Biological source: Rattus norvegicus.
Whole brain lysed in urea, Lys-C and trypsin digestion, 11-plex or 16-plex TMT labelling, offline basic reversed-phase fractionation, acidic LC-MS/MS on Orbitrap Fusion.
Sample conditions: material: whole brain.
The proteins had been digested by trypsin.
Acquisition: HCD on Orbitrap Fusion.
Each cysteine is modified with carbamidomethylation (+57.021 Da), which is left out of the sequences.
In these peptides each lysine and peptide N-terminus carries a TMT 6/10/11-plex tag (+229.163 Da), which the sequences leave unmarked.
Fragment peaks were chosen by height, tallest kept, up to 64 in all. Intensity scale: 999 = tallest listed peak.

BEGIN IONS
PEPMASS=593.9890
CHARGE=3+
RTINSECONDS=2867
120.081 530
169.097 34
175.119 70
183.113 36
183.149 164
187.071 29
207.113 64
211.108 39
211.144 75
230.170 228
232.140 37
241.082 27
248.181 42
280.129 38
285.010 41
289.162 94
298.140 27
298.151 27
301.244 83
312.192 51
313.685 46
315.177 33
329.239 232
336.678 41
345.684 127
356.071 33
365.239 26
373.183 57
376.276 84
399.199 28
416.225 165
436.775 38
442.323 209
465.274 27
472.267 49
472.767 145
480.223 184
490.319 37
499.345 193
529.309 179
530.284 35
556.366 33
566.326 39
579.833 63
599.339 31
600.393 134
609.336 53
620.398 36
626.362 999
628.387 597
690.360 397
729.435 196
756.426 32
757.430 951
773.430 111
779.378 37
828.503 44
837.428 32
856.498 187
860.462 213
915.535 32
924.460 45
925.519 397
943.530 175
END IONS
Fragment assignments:
| m/z | ion |
|---|---|
| 120.081 | imm. F |
| 175.119 | y1 |
| 183.149 | int. PL-CO |
| 187.071 | int. GE |
| 211.144 | int. PL |
| 230.170 | cleaved tag |
| 232.140 | y2 |
| 301.244 | a1 |
| 312.192 | int. PLT |
| 313.685 | y6-CH4SO^2 |
| 315.177 | y3-CH4SO |
| 329.239 | b1 |
| 336.678 | y6-H2O^2 |
| 345.684 | y6^2 |
| 416.225 | y4-CH4SO |
| 442.323 | b2 |
| 480.223 | y4 |
| 499.345 | b3 |
| 529.309 | y5-CH4SO |
| 600.393 | a4 |
| 626.362 | y6-CH4SO |
| 628.387 | b4 |
| 690.360 | y6 |
| 729.435 | a5 |
| 757.430 | b5 |
| 773.430 | y7-CH4SO |
| 828.503 | a6 |
| 837.428 | y7 |
| 856.498 | b6 |
| 860.462 | y8-CH4SO |
| 915.535 | a7 |
| 924.460 | y8 |
| 925.519 | b7-H2O |
| 943.530 | b7 |
Potential peptides:
1. VLGEEVSFPLTM(+15.99)GR | 99%
Modified residues: oxidation on M12; Chemical formula: C76[13C]4H131N18[15N]O24S; Error: +0.7 ppm; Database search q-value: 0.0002; Source protein: cGMP-dependent 3',5'-cyclic phosphodiesterase (Pde2a, Q01062); Location: 270-283; Residues whose order the peaks leave open: P9-L10, T11-M12